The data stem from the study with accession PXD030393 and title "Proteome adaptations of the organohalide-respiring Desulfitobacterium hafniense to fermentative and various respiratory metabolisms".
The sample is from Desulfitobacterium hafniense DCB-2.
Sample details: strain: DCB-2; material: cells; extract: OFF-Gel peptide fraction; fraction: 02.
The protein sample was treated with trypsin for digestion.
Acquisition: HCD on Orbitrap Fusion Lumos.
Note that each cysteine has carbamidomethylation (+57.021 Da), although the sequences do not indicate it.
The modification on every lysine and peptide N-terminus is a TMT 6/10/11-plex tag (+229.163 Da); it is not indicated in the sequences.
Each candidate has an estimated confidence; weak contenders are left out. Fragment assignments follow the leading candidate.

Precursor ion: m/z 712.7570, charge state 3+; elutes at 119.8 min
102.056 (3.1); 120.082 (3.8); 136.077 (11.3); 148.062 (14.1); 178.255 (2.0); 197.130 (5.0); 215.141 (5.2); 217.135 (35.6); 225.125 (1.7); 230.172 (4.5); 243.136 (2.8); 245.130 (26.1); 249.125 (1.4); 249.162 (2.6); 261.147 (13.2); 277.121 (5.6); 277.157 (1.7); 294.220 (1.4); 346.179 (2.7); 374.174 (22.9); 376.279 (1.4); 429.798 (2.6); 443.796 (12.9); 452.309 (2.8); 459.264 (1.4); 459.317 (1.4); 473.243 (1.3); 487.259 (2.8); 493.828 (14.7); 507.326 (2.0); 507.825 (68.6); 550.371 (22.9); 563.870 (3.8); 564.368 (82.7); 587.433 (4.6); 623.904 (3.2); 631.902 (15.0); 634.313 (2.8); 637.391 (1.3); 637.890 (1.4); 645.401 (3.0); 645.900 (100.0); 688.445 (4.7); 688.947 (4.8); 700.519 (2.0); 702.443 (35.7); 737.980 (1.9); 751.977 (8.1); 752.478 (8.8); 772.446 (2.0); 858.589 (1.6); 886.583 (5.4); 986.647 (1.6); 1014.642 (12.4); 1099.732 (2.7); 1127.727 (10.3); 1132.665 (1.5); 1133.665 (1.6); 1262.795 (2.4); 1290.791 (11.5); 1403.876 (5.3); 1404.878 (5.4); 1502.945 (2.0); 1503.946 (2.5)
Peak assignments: 148.062 is y1+; 261.147 is y2+; 634.313 is y5+; 587.433 is b1+; 294.220 is b1++; 700.519 is b2+; 886.583 is b4+; 443.796 is b4++; 1014.642 is b5+; 507.825 is b5++; 1127.727 is b6+; 564.368 is b6++; 1290.791 is b7+; 645.900 is b7++; 1403.876 is b8+; 702.443 is b8++; 1502.945 is b9+; 751.977 is b9++; 243.136 is y2-H2O+; 637.391 is b7-NH3++; 858.589 is a4+; 986.647 is a5+; 1099.732 is a6+; 1262.795 is a7+; 197.130 is internal VP; 217.135 is internal PF-CO; 245.130 is internal PF; 249.125 is internal FE-CO; 249.162 is internal IY-CO; 277.121 is internal FE; 277.157 is internal IY; 374.174 is internal PFE; 473.243 is internal VPFE; 487.259 is internal PFEL; 102.056 is imm(E); 120.082 is imm(F); 136.077 is imm(Y); 230.172 is intact tag; 637.890 is b7-NH3++ M+1; 752.478 is b9++ M+1; 1404.878 is b8+ M+1; 1503.946 is b9+ M+1
First choice: KIGEQIYIVPFELE
ID confidence: 0.99
PTMs: only the fixed ones | Formula: C96[13C]8H164N18[15N]2O27 | Monoisotopic mass: 2135.2284 Da | Bonds covered: 10 of 13 | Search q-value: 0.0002 | Neutral mass: 2135.249 Da | Order not shown by the fragments: G3-E4, P10-E12